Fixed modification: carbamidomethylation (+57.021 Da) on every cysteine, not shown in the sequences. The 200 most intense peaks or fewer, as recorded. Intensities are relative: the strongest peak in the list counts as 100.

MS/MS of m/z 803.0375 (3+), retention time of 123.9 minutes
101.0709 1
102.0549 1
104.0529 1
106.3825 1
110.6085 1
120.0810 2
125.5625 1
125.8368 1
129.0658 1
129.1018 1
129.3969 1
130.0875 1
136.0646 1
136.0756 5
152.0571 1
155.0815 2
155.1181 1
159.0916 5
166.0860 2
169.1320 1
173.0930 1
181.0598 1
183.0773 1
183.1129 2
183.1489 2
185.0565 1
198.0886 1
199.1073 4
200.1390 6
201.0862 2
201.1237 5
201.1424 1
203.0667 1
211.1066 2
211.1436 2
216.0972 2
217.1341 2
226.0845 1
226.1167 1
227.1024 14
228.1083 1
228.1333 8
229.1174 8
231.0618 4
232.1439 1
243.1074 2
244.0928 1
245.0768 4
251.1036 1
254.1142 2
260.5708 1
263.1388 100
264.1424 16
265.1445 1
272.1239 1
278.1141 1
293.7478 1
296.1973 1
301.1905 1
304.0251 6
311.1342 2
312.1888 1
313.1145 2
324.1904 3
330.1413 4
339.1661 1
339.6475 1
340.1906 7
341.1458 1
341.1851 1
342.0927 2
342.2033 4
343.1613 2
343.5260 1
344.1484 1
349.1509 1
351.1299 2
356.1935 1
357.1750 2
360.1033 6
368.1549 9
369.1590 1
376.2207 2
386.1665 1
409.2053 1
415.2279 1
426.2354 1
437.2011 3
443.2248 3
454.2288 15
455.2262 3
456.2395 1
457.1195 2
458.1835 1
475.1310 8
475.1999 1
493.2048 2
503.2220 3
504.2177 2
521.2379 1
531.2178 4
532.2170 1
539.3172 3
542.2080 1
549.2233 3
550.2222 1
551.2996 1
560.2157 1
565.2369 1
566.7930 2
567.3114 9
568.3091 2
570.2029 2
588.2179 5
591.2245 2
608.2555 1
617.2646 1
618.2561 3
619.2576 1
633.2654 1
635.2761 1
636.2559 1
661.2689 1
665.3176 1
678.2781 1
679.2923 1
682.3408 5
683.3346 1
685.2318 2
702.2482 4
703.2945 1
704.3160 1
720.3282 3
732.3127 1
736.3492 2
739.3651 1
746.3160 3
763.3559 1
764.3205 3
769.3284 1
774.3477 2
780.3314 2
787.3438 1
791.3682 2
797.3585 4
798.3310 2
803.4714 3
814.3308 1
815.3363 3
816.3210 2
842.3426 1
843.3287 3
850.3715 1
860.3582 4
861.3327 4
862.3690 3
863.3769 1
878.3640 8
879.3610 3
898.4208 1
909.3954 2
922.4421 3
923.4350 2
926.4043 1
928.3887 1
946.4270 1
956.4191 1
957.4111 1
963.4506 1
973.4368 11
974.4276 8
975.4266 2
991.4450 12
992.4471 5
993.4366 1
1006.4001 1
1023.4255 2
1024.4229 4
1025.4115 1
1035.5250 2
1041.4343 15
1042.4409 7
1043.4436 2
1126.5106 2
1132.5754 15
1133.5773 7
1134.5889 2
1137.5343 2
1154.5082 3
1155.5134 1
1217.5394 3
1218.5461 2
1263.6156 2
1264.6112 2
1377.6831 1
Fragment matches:
mz,ion
166.09,y1
263.14,y2
376.22,y3
201.09,b2
272.12,b3
386.17,b5
549.22,b6
636.26,b7
764.32,b8
878.36,b9
991.45,b10
1217.54,b12
183.08,b2-H2O
254.11,b3-H2O
311.13,b4-H2O
368.15,b5-H2O
531.22,b6-H2O
618.26,b7-H2O
746.32,b8-H2O
860.36,b9-H2O
861.33,b9-NH3
973.44,b10-H2O
974.43,b10-NH3
102.05,a1
173.09,a2
521.24,a6
850.37,a9
963.45,a10
797.36,prec-NH3^3
129.07,internal AG
183.15,internal IP-CO
198.09,internal SQ-H2O
199.11,internal PE-CO
200.14,internal NI-CO
203.07,internal DD-CO
211.14,internal IP
216.10,internal SQ
227.10,internal PE
228.13,internal NI
231.06,internal DD
243.11,internal QN
245.08,internal DE
251.10,internal YS
278.11,internal GGY
330.14,internal SQN
339.17,internal EIN-H2O
342.09,internal DDE-H2O
343.16,internal NID
349.15,internal AGGY
356.19,internal QNI
357.18,internal EIN
360.10,internal DDE
443.22,internal SQNI
454.23,internal NIPE
458.18,internal NIDD
475.13,internal DDED
493.20,internal YSQN
567.31,internal PEINI
682.34,internal PEINID
101.07,Imm-Q
120.08,Imm-F
136.08,Imm-Y
201.14,internal NI-CO M+1
228.11,internal PE M+1
264.14,y2 M+1
265.14,y2 M+2
369.16,b5-H2O M+1
532.22,b6-H2O M+1
550.22,b6 M+1
619.26,b7-H2O M+1
879.36,b9 M+1
975.43,b10-NH3 M+1
992.45,b10 M+1
1218.55,b12 M+1
Suggested sequence: EAAGGYSQNIPEINIDDEDLPF (99%)
Modified residues: none
Molecular formula: C105H155N25O40
Theoretical neutral mass: 2406.0863 Da
Cleavages seen: 12 of 21
Protein match: Single-stranded DNA-binding protein (ssb, A0AAI8ML66)
Location: 163-184
Neutral mass: 2406.091 Da
Probable second peptide in the scan: EVIMPLWEEVFRG, charge 2, m/z 802.91; its peaks: b2 229.12, b3 342.20, y7 922.44, y8 1035.53, y9 1132.58, y10 1263.62

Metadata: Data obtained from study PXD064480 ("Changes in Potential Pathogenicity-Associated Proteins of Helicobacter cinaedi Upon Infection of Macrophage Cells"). The sample derives from Helicobacter cinaedi CCUG 18818 = ATCC BAA-847. Recorded for this sample: strain: ATCC BAA-847. Protein cleavage by trypsin. The experiment used Q Exactive HF as its mass spectrometer.